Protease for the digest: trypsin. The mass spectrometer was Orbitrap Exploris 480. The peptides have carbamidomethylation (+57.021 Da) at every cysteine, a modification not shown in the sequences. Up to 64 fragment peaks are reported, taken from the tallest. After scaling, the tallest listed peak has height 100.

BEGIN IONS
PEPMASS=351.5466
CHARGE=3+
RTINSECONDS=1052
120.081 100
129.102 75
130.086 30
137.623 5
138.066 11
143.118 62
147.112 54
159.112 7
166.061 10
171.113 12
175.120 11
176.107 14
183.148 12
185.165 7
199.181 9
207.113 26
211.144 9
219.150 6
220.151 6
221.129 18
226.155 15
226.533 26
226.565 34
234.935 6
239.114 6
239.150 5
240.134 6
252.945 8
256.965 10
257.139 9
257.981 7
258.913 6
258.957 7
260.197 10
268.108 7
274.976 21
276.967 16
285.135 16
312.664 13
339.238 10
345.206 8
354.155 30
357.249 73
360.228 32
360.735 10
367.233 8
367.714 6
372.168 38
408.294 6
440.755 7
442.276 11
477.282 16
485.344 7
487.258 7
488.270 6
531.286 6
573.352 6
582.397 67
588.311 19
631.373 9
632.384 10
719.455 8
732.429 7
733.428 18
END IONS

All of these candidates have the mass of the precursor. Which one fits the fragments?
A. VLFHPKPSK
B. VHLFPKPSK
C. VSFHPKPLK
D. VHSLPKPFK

Answer: C

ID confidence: 0.99
Peaks accounted for: immonium F (120.081), y1-H2O (129.102), y3 (357.249), y5 (582.397), y1 (147.112), int. SFH (372.168), y6++ (360.228), int. SFH-H2O (354.155), y1-NH3 (130.086), y8++ (477.282), y2 (260.197), y3-H2O (339.238), y6 (719.455), a2 (159.112), y4 (485.344)